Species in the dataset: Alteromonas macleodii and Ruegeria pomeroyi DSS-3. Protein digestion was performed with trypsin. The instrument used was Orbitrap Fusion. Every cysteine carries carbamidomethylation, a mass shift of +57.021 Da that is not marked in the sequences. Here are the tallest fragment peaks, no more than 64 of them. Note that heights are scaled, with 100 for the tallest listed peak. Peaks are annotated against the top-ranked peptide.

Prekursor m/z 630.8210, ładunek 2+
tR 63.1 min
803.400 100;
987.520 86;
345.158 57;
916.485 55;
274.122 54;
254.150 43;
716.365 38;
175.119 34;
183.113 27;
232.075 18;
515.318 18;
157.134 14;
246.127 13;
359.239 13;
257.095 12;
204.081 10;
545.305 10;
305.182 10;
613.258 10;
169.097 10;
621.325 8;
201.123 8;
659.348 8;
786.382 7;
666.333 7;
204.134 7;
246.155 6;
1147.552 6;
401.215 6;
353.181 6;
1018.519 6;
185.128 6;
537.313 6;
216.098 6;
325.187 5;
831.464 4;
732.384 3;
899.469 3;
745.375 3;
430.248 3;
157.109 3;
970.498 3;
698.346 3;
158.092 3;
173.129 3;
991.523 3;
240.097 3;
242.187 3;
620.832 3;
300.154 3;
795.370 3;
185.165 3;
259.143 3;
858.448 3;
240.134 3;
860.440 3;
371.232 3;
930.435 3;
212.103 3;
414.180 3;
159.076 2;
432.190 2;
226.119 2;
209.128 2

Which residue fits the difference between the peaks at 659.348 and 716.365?
The difference is 57.017, which corresponds to glycine (G), residue mass 57.021.

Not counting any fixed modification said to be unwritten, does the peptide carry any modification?
None to report.

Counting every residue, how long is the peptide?
12 residues long.

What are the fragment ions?
175.119: y1 +R
246.155: y2 +A
359.239: y3 +L
545.305: y5 +GE
659.348: y6 +N
716.365: y7 +G
803.400: y8 +S
916.485: y9 +L
987.520: y10 +A
1147.552: y11 +C
274.122: b2 +LC
345.158: b3 +A
157.109: y1-H2O
158.092: y1-NH3
970.498: y10-NH3
246.127: a2
157.134: int. AL-CO
173.129: int. LS-CO
183.113: int. LS-H2O
185.128: int. AL
201.123: int. LS
204.081: int. CA-CO
232.075: int. CA
300.154: int. GEL
432.190: int. CALS

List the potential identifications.
LCALSGNGELAR (confidence 0.99)

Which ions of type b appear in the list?
b2 and b3.

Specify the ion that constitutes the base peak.
m/z 803.400: y8, the last 8 residues (SGNGELAR), charge 1+.

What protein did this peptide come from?
Transcriptional regulator, GntR family (SPOA0417, Q5LKG4, Ruegeria pomeroyi), residues 138 to 149.

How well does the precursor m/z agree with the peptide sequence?
The computed m/z is 630.8219; the error is therefore -1.4 ppm.